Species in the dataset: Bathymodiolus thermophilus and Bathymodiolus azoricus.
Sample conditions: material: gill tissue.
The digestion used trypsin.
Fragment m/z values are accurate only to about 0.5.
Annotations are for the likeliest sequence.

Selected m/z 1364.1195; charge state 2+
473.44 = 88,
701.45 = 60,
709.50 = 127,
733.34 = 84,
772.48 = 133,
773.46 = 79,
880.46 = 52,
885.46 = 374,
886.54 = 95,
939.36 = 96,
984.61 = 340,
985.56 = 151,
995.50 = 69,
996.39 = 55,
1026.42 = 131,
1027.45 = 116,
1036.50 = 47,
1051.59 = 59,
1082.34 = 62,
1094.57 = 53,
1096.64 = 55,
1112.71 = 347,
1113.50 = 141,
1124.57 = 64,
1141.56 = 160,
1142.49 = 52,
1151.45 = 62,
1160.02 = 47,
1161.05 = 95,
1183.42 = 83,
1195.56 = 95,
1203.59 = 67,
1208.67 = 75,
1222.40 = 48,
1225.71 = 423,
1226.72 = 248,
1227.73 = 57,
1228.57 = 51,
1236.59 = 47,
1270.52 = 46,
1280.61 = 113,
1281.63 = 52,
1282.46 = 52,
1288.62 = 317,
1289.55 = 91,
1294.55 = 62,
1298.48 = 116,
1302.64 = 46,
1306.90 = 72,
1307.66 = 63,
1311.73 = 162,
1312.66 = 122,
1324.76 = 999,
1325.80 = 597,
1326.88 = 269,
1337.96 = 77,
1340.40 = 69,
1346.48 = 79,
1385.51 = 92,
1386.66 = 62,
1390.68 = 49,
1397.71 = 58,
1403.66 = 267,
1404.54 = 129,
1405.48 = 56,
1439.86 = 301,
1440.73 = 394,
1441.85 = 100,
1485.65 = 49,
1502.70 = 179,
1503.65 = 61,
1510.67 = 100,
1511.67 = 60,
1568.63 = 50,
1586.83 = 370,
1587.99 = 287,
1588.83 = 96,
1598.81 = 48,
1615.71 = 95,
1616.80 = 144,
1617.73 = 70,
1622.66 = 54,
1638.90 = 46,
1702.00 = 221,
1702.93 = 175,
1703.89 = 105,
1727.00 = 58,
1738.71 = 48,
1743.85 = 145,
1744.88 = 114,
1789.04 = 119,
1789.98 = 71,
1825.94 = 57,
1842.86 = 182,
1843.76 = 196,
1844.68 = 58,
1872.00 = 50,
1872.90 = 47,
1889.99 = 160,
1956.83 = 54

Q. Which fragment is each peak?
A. 709.50 (y7+), 939.36 (y9+ +TE), 1026.42 (y10+ +S), 1141.56 (y11+ +D), 1288.62 (y12+ +F), 1403.66 (y13+ +D), 1502.70 (y14+ +V), 1615.71 (y15+ +L), 1743.85 (y16+ +Q), 1842.86 (y17+ +V), 473.44 (b5+), 701.45 (b7+ +PM), 772.48 (b8+ +A), 885.46 (b9+ +I), 984.61 (b10+ +V), 1112.71 (b11+ +Q), 1225.71 (b12+ +L), 1324.76 (b13+ +V), 1439.86 (b14+ +D), 1586.83 (b15+ +F), 1702.00 (b16+ +D), 1789.04 (b17+ +S), 1889.99 (b18+ +T), 1311.73 (b25++), 1124.57 (y11-NH3+), 1270.52 (y12-H2O+), 1385.51 (y13-H2O+), 1485.65 (y14-NH3+), 1598.81 (y15-NH3+), 1825.94 (y17-NH3+), 1094.57 (b11-H2O+), 1208.67 (b12-NH3+), 1306.90 (b13-H2O+), 1872.00 (b18-H2O+), 773.46 (b8+ 13C), 886.54 (b9+ 13C), 985.56 (b10+ 13C), 1142.49 (y11+ 13C), 1226.72 (b12+ 13C), 1289.55 (y12+ 13C), 1325.80 (b13+ 13C), 1404.54 (y13+ 13C), 1503.65 (y14+ 13C), 1587.99 (b15+ 13C), 1702.93 (b16+ 13C), 1744.88 (y16+ 13C), 1789.98 (b17+ 13C), 1843.76 (y17+ 13C)

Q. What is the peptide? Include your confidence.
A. TGDKAPMAIVQLVDFDSTEANDSTDS
Conf.: secure, 99%

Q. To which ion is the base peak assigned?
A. Assignment for m/z 1324.76: b13+, i.e. the first 13 residues (TGDKAPMAIVQLV), charge 1+.

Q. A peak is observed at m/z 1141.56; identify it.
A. m/z 1141.56 = y11+; the last 11 residues (DSTEANDSTDS), charge 1+.